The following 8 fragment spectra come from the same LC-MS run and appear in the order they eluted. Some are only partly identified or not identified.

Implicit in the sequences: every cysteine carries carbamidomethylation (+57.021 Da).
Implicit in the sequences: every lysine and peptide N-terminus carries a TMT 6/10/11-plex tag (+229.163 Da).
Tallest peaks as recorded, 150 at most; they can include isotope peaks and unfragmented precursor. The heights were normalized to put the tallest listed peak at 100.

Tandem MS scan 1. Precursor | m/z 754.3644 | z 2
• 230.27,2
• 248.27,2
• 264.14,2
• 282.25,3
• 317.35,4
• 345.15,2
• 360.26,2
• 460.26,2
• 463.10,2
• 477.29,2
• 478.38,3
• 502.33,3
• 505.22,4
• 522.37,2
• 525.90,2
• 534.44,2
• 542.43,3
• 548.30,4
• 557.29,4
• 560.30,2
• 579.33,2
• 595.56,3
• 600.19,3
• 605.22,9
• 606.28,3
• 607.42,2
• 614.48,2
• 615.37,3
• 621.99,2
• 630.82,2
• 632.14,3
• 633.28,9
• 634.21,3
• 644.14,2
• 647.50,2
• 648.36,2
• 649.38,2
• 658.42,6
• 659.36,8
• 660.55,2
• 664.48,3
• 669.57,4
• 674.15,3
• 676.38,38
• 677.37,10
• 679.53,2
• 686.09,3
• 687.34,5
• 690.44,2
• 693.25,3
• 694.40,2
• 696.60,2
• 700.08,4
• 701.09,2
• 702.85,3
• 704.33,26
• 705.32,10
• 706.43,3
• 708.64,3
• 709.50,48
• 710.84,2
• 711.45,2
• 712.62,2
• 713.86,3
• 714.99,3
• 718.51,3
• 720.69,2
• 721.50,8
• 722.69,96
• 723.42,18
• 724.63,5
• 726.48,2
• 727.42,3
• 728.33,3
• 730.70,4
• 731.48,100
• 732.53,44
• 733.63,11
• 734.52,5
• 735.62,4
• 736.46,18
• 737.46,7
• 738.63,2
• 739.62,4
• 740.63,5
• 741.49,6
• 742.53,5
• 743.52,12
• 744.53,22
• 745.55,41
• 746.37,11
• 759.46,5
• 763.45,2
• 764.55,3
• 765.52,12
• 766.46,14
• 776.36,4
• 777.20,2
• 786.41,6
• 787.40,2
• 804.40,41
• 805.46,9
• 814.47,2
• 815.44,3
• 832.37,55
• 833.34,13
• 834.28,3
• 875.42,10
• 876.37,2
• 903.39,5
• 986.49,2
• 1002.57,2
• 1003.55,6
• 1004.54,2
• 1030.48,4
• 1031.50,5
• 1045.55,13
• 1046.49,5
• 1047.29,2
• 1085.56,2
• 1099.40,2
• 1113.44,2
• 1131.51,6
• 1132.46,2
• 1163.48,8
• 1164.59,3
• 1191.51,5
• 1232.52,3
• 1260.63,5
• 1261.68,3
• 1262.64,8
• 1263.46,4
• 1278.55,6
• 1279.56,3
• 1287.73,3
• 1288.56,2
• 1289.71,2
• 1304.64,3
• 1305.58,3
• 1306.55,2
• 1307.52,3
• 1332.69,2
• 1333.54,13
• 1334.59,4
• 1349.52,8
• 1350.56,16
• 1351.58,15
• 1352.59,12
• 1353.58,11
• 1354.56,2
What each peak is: 345.15 [b1], 460.26 [y4-H2O], 477.29 [a2], 478.38 [y4], 505.22 [b2], 579.33 [y5], 605.22 [a3], 633.28 [b3], 634.21 [b3 iso1], 658.42 [y6-H2O], 659.36 [y6-NH3], 660.55 [y6-NH3 iso1], 676.38 [y6], 677.37 [y6 iso1], 687.34 [b4-NH3], 704.33 [b4], 705.32 [b4 iso1], 745.55 [p-H2O^2], 786.41 [y7-H2O], 804.40 [y7], 805.46 [y7 iso1], 815.44 [b5-NH3], 832.37 [b5], 833.34 [b5 iso1], 875.42 [y8], 876.37 [y8 iso1], 1003.55 [y9], 1004.54 [y9 iso1], 1030.48 [b7], 1113.44 [b8-H2O], 1131.51 [b8], 1132.46 [b8 iso1], 1163.48 [y10], 1164.59 [y10 iso1], 1262.64 [b9], 1263.46 [b9 iso1], 1333.54 [b10], 1334.59 [b10 iso1]
First choice: S[Formyl]CQAQPTTMAR
ID confidence: probable, 85%
Could also be: other (outside chance, 15%)
Mods: formylation on S1
Chemical formula: C57[13C]4H103N18[15N]O21S2
Calculated monoisotopic mass: 1506.7122 Da
Cleavages seen: 10 of 10
Protein match: Kappa-casein (CSN3, P02668)
Species: Bos taurus

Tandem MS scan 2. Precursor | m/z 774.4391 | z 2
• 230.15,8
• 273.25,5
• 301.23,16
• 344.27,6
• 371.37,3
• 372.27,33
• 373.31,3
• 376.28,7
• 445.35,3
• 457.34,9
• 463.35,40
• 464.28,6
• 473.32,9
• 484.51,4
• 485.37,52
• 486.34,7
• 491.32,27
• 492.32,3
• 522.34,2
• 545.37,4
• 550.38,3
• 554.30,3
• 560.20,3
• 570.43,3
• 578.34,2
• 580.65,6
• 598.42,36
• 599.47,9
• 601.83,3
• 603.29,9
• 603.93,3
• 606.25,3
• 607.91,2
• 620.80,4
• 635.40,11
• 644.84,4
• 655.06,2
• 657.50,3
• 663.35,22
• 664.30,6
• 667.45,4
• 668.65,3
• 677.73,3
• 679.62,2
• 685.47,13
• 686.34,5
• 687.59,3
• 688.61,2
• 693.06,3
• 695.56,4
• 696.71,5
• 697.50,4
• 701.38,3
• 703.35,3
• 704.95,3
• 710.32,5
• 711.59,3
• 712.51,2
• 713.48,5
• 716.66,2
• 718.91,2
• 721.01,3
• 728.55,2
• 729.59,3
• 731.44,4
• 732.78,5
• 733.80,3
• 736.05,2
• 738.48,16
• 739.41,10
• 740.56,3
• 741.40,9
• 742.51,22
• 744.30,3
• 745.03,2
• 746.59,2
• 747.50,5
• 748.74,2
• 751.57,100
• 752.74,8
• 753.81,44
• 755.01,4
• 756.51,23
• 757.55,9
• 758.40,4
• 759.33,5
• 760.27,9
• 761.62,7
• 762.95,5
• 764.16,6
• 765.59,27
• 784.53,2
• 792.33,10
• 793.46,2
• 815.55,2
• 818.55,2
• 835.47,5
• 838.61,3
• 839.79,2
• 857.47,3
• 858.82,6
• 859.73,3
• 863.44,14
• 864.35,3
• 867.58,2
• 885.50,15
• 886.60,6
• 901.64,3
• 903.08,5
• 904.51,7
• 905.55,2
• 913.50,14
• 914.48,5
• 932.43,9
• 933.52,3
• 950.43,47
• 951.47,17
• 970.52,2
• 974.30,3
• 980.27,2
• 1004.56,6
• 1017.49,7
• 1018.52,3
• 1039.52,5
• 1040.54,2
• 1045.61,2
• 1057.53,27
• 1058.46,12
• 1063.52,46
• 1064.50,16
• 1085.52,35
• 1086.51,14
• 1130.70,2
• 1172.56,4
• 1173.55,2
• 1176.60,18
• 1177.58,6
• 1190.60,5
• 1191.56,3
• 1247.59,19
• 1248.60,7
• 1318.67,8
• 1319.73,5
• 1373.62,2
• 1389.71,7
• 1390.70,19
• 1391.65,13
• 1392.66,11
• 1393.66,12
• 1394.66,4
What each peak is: 273.25 [a1], 301.23 [b1], 344.27 [a2], 372.27 [b2], 373.31 [b2 iso1], 376.28 [y1], 457.34 [a3], 473.32 [y2-H2O], 485.37 [b3], 486.34 [b3 iso1], 491.32 [y2], 492.32 [y2 iso1], 570.43 [a4], 598.42 [b4], 599.47 [b4 iso1], 606.25 [y3], 663.35 [y4], 664.30 [y4 iso1], 667.45 [b5-H2O], 685.47 [b5], 686.34 [b5 iso1], 738.48 [b6-H2O], 756.51 [b6], 757.55 [b6 iso1], 765.59 [p-H2O^2], 792.33 [y5], 793.46 [y5 iso1], 863.44 [y6], 864.35 [y6 iso1], 867.58 [b7-H2O], 885.50 [b7], 886.60 [b7 iso1], 932.43 [y7-H2O], 950.43 [y7], 951.47 [y7 iso1], 1039.52 [b9-H2O], 1040.54 [b9-H2O iso1], 1045.61 [y8-H2O], 1057.53 [b9], 1058.46 [b9 iso1], 1063.52 [y8], 1064.50 [y8 iso1], 1172.56 [b10], 1173.55 [b10 iso1], 1176.60 [y9], 1177.58 [y9 iso1], 1247.59 [y10], 1248.60 [y10 iso1]
First choice: AAIISAEGDS[Formyl]K
ID confidence: probable, 90%
Could also be: -
Mods: formylation on S10
Chemical formula: C61[13C]8H116N14[15N]2O23
Calculated monoisotopic mass: 1546.8608 Da
Cleavages seen: 10 of 10
Protein match: Prohibitin 1 (PHB1, P35232)
Species: Homo sapiens

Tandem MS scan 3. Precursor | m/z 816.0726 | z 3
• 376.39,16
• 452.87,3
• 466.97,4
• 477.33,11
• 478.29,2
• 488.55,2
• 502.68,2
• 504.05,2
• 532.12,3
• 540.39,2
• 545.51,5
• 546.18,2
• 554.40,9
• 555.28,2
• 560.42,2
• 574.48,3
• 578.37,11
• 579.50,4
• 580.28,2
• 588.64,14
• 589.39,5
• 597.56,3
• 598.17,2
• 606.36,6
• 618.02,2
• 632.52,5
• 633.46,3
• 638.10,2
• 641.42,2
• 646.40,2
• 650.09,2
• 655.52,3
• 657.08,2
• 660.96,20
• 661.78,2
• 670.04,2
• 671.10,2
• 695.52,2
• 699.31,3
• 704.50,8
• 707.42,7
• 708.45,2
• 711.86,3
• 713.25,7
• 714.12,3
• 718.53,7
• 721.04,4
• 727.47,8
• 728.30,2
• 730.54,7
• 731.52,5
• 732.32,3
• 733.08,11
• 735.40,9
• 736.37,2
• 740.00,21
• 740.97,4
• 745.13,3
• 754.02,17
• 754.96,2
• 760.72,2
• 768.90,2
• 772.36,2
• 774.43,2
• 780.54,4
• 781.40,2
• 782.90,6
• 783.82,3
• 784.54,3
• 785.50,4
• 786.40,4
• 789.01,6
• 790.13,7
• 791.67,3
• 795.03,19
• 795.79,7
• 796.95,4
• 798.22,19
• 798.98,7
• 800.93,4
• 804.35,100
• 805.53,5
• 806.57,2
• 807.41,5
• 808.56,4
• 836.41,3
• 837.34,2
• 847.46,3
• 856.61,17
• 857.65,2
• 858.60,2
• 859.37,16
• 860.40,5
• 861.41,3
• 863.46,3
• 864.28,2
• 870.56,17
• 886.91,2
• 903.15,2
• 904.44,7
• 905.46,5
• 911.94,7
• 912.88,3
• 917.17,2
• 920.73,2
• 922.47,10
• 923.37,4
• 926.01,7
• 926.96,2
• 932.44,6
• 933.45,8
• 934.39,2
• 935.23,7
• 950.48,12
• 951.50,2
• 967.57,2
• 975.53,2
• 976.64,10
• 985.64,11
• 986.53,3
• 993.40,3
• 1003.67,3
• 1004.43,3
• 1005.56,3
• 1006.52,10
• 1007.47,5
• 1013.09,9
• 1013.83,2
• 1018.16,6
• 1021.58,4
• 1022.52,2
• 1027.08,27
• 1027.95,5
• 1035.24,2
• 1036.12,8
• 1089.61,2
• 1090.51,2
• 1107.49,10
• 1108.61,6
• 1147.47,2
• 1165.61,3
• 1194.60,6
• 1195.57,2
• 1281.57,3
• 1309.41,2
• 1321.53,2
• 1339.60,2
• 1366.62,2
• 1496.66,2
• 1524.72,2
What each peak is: 376.39 [y1], 477.33 [y2], 478.29 [y2 iso1], 554.40 [b8^2], 606.36 [y3], 660.96 [b11-H2O^2], 704.50 [b12-H2O^2], 735.40 [y4], 736.37 [y4 iso1], 740.00 [b13-H2O^2], 836.41 [y5], 837.34 [y5 iso1], 856.61 [b15^2], 859.37 [b6 or y14^2], 932.44 [y6-H2O], 933.45 [y6-NH3], 934.39 [y6-NH3 iso1], 950.48 [y6], 951.50 [y6 iso1], 976.64 [b17-H2O^2], 985.64 [b17^2], 1006.52 [b7], 1007.47 [b7 iso1], 1021.58 [y7], 1022.52 [y7 iso1], 1027.08 [b18-H2O^2], 1036.12 [b18^2], 1107.49 [b8], 1165.61 [y9], 1194.60 [b9], 1195.57 [b9 iso1], 1281.57 [b10], 1339.60 [y11], 1496.66 [b13]
First choice: SENGLEFTSSGSANTET[Formyl]TK
ID confidence: uncertain, 45%
Could also be: SENGLEFTSSGSANT[Formyl]ETTK (outside chance, 30%); SENGLEFTSSGS[Formyl]ANTETTK (outside chance, 10%); other (outside chance, 15%)
Positional isomers that this scan does not fully resolve.
Protein match: Non-selective voltage-gated ion channel VDAC1 (VDAC1, P21796)
Species: Homo sapiens

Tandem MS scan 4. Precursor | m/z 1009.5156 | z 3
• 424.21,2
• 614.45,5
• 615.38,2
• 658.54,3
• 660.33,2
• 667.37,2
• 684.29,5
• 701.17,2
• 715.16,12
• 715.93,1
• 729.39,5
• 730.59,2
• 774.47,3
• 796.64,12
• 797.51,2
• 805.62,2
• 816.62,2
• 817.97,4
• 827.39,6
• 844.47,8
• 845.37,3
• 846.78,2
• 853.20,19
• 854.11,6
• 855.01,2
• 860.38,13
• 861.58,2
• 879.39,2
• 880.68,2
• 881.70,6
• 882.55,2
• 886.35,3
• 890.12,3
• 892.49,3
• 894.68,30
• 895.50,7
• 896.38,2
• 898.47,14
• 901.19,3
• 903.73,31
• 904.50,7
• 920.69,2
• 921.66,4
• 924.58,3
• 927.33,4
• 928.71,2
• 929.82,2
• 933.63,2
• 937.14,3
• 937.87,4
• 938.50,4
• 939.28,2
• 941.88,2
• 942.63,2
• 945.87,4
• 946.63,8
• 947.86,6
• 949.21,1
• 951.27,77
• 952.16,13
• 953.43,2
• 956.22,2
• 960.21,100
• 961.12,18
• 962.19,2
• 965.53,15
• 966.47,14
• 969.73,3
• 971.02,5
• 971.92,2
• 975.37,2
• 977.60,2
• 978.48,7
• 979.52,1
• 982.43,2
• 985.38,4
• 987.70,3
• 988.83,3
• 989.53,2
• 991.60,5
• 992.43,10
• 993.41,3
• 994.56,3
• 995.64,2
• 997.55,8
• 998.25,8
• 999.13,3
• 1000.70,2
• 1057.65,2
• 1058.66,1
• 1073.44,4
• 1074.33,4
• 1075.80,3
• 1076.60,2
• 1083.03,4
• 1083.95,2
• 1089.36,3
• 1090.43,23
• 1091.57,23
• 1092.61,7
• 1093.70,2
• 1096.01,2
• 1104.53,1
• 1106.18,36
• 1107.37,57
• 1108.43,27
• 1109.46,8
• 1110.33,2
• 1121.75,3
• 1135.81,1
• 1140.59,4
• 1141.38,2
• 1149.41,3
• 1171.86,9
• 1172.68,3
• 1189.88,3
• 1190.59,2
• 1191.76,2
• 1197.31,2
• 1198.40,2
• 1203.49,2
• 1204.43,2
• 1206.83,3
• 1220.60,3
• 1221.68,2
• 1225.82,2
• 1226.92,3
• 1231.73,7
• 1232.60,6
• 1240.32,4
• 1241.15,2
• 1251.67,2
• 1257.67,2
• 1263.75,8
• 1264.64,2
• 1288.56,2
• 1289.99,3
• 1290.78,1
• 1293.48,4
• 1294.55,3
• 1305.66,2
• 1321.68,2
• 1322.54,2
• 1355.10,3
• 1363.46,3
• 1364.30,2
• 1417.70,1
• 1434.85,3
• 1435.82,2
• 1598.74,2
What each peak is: 614.45 [b4], 615.38 [b4 iso1], 684.29 [y6], 715.16 [b9^2], 729.39 [b5], 730.59 [b5 iso1], 796.64 [b10^2], 844.47 [b6], 845.37 [b6 iso1], 853.20 [b11^2], 860.38 [b19^3], 894.68 [b12-H2O^2], 898.47 [b20^3], 903.73 [b12^2], 951.27 [b13-H2O^2], 960.21 [b13^2], 965.53 [b22^3], 992.43 [y9-H2O], 1090.43 [y10-NH3], 1091.57 [y17^2], 1107.37 [y10], 1108.43 [y10 iso1], 1171.86 [b17^2], 1220.60 [y11], 1221.68 [y11 iso1], 1434.85 [y13], 1435.82 [y13 iso1]
First choice: APTDDDKNIYLTLPPNDHVNSNN with an M+1 precursor
ID confidence: secure, 99%
Could also be: -
Mods: only the fixed ones
Chemical formula: C125[13C]8H207N33[15N]2O45
Calculated monoisotopic mass: 3024.5194 Da
Cleavages seen: 12 of 22

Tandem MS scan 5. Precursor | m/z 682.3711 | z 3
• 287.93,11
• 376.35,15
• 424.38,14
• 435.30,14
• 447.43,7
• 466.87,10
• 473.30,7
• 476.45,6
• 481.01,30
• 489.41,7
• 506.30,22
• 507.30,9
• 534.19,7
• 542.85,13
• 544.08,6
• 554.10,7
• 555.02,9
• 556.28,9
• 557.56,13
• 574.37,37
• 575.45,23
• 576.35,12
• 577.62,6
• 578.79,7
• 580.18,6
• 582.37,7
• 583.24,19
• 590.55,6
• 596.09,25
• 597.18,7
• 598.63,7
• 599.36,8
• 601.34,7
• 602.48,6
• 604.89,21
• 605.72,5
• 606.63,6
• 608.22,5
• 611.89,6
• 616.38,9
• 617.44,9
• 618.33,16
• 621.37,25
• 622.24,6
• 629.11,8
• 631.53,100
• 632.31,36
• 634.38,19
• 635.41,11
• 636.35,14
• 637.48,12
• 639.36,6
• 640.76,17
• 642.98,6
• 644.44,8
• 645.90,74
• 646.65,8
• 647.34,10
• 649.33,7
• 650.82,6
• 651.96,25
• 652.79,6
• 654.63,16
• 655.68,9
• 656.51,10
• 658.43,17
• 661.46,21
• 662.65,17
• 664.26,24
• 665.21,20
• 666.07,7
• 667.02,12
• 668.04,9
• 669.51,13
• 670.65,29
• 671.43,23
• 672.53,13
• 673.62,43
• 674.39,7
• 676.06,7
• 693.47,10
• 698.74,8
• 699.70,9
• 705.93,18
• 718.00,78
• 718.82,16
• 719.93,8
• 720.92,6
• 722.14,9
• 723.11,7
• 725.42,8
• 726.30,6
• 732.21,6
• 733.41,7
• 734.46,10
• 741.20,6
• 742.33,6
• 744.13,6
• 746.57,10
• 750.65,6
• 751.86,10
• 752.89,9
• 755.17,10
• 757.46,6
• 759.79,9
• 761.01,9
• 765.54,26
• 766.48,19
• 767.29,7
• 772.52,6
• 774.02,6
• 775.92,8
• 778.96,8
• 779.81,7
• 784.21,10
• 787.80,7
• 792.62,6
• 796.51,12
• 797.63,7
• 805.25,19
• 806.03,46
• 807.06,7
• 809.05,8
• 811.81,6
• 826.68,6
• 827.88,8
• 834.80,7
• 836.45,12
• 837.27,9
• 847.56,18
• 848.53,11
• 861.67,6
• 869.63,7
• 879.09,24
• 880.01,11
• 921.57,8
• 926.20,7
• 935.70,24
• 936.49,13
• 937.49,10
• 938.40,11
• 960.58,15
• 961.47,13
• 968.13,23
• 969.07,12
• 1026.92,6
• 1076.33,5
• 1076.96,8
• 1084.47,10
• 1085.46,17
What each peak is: 435.30 [y3], 481.01 [b6^2], 506.30 [y4], 507.30 [y4 iso1], 542.85 [y9^2], 599.36 [y10^2], 604.89 [b8^2], 631.53 [b9-H2O^2], 634.38 [y5], 656.51 [y11^2], 705.93 [b10^2], 733.41 [b4], 765.54 [y6], 836.45 [y7], 847.56 [b5], 848.53 [b5 iso1], 879.09 [b13^2], 935.70 [b14^2], 960.58 [b6], 1084.47 [y9]
First choice: LVYQNIFTAMQAM[Oxidation]IR with an M+1 precursor
ID confidence: probable, 90%
Could also be: -
Mods: oxidation on M13
Chemical formula: C89[13C]4H151N22[15N]O24S2
Calculated monoisotopic mass: 2043.0848 Da
Cleavages seen: 10 of 14

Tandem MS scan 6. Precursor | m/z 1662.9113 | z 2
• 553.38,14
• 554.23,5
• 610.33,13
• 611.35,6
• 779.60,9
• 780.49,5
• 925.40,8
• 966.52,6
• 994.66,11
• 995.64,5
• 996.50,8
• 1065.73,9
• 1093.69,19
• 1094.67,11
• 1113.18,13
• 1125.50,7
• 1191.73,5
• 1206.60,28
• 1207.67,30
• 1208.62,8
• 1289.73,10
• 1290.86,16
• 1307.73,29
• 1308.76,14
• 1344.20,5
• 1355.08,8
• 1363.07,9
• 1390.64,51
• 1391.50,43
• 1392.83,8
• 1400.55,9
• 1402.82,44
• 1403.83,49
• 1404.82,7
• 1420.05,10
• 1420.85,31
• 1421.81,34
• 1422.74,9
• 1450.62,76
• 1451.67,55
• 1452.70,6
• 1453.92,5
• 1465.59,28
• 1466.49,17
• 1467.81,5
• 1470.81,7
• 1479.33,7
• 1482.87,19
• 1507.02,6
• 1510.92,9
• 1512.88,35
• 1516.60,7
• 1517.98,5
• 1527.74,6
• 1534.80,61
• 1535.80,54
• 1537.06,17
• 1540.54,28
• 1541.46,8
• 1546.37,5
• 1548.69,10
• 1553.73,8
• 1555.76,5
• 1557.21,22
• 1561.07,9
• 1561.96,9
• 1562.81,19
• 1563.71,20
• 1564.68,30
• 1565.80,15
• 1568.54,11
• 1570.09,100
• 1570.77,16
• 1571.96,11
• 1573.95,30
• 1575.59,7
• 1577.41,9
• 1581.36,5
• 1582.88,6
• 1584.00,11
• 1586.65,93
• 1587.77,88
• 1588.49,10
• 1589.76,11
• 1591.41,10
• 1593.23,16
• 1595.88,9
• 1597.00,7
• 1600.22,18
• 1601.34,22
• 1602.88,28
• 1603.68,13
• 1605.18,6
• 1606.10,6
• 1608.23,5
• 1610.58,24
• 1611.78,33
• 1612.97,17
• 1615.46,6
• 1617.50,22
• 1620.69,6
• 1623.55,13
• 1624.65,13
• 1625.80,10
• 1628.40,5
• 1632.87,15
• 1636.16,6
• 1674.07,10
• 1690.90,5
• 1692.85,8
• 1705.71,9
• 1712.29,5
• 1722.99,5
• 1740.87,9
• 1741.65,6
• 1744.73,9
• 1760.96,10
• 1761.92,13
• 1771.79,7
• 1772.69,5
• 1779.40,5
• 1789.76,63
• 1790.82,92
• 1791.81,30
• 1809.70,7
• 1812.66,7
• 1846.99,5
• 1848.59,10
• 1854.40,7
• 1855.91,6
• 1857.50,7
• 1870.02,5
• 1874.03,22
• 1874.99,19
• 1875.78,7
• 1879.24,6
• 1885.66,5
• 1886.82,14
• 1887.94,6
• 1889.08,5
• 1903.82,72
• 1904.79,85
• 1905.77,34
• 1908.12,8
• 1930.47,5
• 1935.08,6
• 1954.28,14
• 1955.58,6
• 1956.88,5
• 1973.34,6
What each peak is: 553.38 [b3], 554.23 [b3 iso1], 610.33 [y3], 611.35 [y3 iso1], 925.40 [y6], 966.52 [a7], 996.50 [y7], 1093.69 [b8], 1094.67 [b8 iso1], 1125.50 [y8], 1206.60 [b9], 1289.73 [b10-H2O], 1307.73 [b10], 1308.76 [b10 iso1], 1392.83 [a11], 1402.82 [b11-H2O], 1403.83 [b11-NH3], 1404.82 [b11-NH3 iso1], 1420.85 [b11], 1450.62 [y11], 1451.67 [y11 iso1], 1534.80 [b12], 1535.80 [b12 iso1], 1563.71 [y12], 1692.85 [y13], 1760.96 [b14], 1761.92 [b14 iso1], 1771.79 [y14-H2O], 1772.69 [y14-H2O iso1], 1789.76 [y14], 1855.91 [b15-H2O], 1874.03 [b15], 1874.99 [b15 iso1], 1886.82 [y15-NH3], 1887.94 [y15-NH3 iso1], 1903.82 [y15], 1904.79 [y15 iso1]
First choice: LPIPESQVITINPELPVEEAAEDYAK with an M+1 precursor
ID confidence: secure, 99%
Could also be: -
Mods: only the fixed ones
Chemical formula: C145[13C]8H245N31[15N]2O48
Calculated monoisotopic mass: 3322.7954 Da
Cleavages seen: 13 of 25
Protein match: 6-phosphogluconolactonase (PGLS, O95336)
Species: Homo sapiens

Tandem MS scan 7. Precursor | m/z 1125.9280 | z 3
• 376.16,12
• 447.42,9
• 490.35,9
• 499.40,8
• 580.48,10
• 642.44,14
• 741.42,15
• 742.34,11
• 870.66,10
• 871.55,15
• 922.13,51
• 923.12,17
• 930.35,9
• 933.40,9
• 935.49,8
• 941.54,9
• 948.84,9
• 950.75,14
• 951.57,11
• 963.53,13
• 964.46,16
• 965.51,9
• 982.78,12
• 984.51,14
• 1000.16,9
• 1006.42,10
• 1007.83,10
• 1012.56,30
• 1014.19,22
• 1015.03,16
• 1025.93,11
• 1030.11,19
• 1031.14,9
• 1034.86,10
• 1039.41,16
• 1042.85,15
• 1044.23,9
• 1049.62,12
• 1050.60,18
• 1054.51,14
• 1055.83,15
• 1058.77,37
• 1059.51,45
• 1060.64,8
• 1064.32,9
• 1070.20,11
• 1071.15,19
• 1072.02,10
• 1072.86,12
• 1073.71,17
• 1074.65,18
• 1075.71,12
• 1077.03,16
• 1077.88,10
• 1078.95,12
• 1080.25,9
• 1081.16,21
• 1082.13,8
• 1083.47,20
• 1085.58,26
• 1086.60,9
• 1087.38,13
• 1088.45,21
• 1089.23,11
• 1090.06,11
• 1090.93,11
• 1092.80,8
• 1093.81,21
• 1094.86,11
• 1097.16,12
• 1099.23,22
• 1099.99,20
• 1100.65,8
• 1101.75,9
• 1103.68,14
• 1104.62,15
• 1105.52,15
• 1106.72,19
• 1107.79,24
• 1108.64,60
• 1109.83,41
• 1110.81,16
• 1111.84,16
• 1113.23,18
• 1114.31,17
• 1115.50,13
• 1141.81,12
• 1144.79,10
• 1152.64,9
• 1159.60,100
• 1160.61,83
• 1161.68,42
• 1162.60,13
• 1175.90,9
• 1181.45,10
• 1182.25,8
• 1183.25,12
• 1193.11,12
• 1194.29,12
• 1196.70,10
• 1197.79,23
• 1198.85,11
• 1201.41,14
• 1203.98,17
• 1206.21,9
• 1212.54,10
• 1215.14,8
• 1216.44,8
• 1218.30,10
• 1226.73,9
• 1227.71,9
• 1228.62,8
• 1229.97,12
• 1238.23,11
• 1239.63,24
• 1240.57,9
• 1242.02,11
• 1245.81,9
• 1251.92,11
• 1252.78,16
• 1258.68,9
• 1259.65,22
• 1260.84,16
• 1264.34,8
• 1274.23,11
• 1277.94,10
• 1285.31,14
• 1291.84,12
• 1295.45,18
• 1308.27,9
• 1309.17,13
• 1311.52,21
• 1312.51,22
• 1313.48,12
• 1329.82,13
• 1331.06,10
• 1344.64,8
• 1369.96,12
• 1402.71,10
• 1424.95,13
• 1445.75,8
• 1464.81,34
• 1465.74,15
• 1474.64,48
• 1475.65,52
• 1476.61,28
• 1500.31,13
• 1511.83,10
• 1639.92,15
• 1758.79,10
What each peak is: 376.16 [y1], 447.42 [y2], 490.35 [b2], 935.49 [b6], 950.75 [y16^2], 963.53 [y7], 1050.60 [b7], 1058.77 [b16^2], 1159.60 [y9], 1160.61 [y9 iso1], 1206.21 [b19^2], 1258.68 [y10], 1311.52 [b9], 1329.82 [y11], 1474.64 [b10], 1475.65 [b10 iso1]
First choice: FIISMNDNFYPSVTWAVPVSESNVAK with an M+2 precursor
ID confidence: favoured, 65%
Could also be: FIISMNDN[Deamidated]FYPSVTWAVPVSESNVAK with an M+1 precursor (outside chance, 5%); other (outside chance, 30%)
Deamidation and a 13C precursor both add about 1 Da.

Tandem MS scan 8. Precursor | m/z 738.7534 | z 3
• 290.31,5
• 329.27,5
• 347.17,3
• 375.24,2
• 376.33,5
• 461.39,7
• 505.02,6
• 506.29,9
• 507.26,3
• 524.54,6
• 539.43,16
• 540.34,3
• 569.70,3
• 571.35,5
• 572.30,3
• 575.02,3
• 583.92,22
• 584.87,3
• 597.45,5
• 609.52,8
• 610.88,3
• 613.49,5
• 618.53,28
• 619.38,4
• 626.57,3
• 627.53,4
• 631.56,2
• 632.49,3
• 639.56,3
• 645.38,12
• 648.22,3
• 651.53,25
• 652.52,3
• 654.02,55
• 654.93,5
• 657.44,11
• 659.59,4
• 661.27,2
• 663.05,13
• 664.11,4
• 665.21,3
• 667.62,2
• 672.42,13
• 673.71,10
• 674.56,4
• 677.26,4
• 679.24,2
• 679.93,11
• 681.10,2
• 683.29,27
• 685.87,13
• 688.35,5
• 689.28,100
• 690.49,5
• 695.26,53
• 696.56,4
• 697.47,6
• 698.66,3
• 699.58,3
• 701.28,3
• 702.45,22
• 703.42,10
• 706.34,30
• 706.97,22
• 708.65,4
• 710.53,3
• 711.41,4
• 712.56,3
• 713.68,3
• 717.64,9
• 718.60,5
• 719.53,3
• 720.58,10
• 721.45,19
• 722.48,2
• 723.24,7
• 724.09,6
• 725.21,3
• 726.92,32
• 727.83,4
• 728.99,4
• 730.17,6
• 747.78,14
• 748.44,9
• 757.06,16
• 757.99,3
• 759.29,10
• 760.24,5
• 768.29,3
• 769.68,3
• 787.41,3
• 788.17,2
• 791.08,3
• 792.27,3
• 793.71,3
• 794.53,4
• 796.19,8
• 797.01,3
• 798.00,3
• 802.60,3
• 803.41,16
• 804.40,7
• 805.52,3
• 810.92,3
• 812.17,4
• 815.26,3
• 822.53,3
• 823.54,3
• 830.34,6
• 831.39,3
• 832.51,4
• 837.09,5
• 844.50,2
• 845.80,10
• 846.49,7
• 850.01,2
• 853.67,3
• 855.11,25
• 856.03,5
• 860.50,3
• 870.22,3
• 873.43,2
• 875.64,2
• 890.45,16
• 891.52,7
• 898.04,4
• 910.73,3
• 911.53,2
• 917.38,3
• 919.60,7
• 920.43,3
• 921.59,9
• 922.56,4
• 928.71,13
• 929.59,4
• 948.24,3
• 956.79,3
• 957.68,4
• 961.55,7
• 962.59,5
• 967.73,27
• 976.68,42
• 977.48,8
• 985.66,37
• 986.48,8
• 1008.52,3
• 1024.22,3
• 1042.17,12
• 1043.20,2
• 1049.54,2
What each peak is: 329.27 [b1], 506.29 [y5], 507.26 [y5 iso1], 539.43 [b3], 540.34 [b3 iso1], 618.53 [b10-H2O^2 or b4-H2O], 654.02 [b11-H2O^2], 663.05 [b11^2], 702.45 [y7], 703.42 [y7 iso1], 706.34 [b12^2], 757.06 [b13^2], 803.41 [y8], 804.40 [y8 iso1], 822.53 [b5], 855.11 [b15^2], 890.45 [y9], 891.52 [y9 iso1], 921.59 [b6], 922.56 [b6 iso1], 928.71 [b16^2], 961.55 [y10], 962.59 [y10 iso1], 976.68 [b18-H2O^2], 985.66 [b18^2], 1008.52 [b7], 1042.17 [b19^2]
First choice: VPIPWVSGTSASTPVFGGIL
ID confidence: probable, 90%
Could also be: -
Mods: only the fixed ones
Chemical formula: C102[13C]4H165N22[15N]O28
Calculated monoisotopic mass: 2213.2299 Da
Cleavages seen: 13 of 19
Protein match: Tripeptidyl-peptidase 1 (TPP1, O14773)
Species: Homo sapiens

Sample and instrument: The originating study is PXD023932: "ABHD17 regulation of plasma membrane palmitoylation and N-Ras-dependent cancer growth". Origin (species): Homo sapiens. Recorded for this sample: strain: OCI-AML3; material: cells. Digestion of the proteins employed trypsin. These are CID spectra. MS2 resolution: low (0.5 m/z tolerance).